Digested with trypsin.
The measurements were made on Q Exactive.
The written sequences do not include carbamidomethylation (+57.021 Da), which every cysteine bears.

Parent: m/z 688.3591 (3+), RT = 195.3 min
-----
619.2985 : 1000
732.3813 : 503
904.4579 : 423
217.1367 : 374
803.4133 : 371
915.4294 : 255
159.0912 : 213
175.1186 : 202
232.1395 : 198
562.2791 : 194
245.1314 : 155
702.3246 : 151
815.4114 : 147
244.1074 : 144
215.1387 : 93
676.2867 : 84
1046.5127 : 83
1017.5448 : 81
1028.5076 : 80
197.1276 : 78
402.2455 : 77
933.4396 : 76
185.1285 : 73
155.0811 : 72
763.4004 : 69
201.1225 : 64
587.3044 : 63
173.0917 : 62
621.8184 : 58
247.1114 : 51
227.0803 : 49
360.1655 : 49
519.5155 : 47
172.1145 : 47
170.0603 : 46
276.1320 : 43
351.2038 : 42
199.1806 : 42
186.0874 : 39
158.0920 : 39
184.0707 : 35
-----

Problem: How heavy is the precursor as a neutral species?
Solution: The m/z less the proton mass (1.00728), all multiplied by 3, is 2062.055 Da.

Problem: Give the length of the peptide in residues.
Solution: The peptide is 20 residues long.

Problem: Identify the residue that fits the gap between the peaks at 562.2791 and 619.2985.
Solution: The gap comes to 57.0194. The residue that fits is glycine (G), residue mass 57.0215.

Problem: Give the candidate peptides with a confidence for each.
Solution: MLSSQEVGTLITALGCGIGR
Certainty: 0.99

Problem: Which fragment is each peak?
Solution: internal TA-H2O 155.0811; y1-NH3 158.0920; internal TA 173.0917; y1 175.1186; internal AL 185.1285; internal TL-H2O 197.1276; internal LS 201.1225; internal TL 215.1387; a2 217.1367; y2 232.1395; b2 245.1314; y4 402.2455; y5 562.2791; y6 619.2985; b6 676.2867; y7 732.3813; y8 803.4133; y9 904.4579; b9-H2O 915.4294; b9 933.4396; y10 1017.5448; b10-H2O 1028.5076; b10 1046.5127

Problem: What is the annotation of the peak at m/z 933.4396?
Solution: m/z 933.4396: b9, the first 9 residues (MLSSQEVGT), charge 1+.

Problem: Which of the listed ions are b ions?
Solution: b2, b6, b9 and b10.

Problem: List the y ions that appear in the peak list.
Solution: y1, y2, y4, y5, y6, y7, y8, y9 and y10.